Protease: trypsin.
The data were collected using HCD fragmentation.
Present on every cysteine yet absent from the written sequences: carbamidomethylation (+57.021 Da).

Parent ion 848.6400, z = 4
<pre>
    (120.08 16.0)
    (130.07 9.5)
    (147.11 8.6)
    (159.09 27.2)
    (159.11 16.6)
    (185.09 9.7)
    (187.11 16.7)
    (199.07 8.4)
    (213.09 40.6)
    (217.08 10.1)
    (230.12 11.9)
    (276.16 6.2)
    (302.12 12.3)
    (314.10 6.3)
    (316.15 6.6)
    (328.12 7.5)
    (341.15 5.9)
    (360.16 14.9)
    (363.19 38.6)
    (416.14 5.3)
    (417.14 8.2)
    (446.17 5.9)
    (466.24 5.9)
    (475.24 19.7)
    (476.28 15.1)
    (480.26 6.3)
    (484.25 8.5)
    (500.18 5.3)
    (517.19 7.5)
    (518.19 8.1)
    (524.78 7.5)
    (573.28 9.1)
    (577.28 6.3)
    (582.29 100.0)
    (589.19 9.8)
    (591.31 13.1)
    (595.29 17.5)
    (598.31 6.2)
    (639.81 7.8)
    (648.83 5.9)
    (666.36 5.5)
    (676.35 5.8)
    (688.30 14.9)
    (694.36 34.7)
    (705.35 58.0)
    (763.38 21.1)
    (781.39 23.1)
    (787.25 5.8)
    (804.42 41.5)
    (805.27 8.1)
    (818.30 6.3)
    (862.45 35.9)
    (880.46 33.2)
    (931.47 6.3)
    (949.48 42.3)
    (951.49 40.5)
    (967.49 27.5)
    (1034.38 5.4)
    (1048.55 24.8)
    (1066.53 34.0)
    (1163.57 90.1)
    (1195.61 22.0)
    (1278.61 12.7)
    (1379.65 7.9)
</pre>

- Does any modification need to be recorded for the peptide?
  Nope.

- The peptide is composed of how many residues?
  It has 31 residues.

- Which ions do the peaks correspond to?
  582.29 = y10^2, 1163.57 = y10, 705.35 = y6, 949.48 = b10-H2O, 804.42 = y7, 213.09 = internal DP, 951.49 = y8, 363.19 = y3, 862.45 = b9-H2O, 694.36 = b7, 880.46 = b9, 967.49 = b10, 159.09 = W immonium, 1048.55 = b11-H2O, 781.39 = b8, 1195.61 = b12, 763.38 = b8-H2O, 475.24 = b10-H2O^2, 595.29 = b6, 187.11 = b2, 159.11 = a2, 120.08 = F immonium, 476.28 = y4, 360.16 = internal PDF, 688.30 = internal PDFVND, 591.31 = y5, 1278.61 = y11, 302.12 = internal DW, 230.12 = internal TQ, 217.08 = internal DT, 185.09 = internal DP-CO, 573.28 = y10-H2O^2, 147.11 = y1, 484.25 = b10^2, 199.07 = internal DT-H2O, 417.14 = internal DDW, 518.19 = internal DWDT, 1379.65 = y12, 328.12 = internal DPD, 524.78 = b11-H2O^2, 316.15 = internal SVE, 480.26 = b5, 577.28 = b6-H2O, 598.31 = b12^2, 276.16 = y2, 648.83 = b13^2, 676.35 = b7-H2O, 666.36 = a7, 416.14 = internal QGDD

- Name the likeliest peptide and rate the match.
  #1 SVVGHDVSVSVETQGDDWDTDPDFVNDISEK: 0.99

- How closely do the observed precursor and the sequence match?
  The theoretical m/z is 848.6326, which gives an error of +8.8 ppm.

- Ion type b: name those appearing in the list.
  b2, b5, b6, b7, b8, b9, b10, b12 and b13.